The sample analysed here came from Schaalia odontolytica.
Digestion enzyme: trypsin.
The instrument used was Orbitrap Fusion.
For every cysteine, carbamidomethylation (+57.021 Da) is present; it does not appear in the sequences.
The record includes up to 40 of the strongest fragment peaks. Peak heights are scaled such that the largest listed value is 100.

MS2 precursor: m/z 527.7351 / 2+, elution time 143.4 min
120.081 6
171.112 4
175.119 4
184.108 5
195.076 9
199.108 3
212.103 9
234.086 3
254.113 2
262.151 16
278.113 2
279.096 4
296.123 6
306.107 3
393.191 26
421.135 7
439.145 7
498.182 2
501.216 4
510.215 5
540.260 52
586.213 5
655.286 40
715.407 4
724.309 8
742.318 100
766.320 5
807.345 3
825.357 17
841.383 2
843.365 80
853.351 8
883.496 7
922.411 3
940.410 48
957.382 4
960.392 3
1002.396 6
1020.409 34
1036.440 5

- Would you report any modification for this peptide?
  No modification to report.

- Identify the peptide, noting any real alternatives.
  1. NPTSDFMSR (99%)

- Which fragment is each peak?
  742.318 y6, 843.365 y7, 540.260 y4, 940.410 y8, 655.286 y5, 393.191 y3, 825.357 y7-H2O, 262.151 y2, 212.103 b2, 195.076 b2-NH3, 724.309 y6-H2O, 120.081 imm(F), 296.123 b3-NH3, 184.108 a2, 175.119 y1, 171.112 int. PT-CO, 922.411 y8-H2O, 199.108 int. PT, 498.182 b5-NH3

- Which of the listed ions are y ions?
  y1, y2, y3, y4, y5, y6, y7 and y8.

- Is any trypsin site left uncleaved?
  No.

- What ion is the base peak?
  m/z 742.318 corresponds to y6, i.e. the last 6 residues (SDFMSR), charge 1+.

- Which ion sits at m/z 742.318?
  That peak, m/z 742.318, is y6: the last 6 residues (SDFMSR), charge 1+.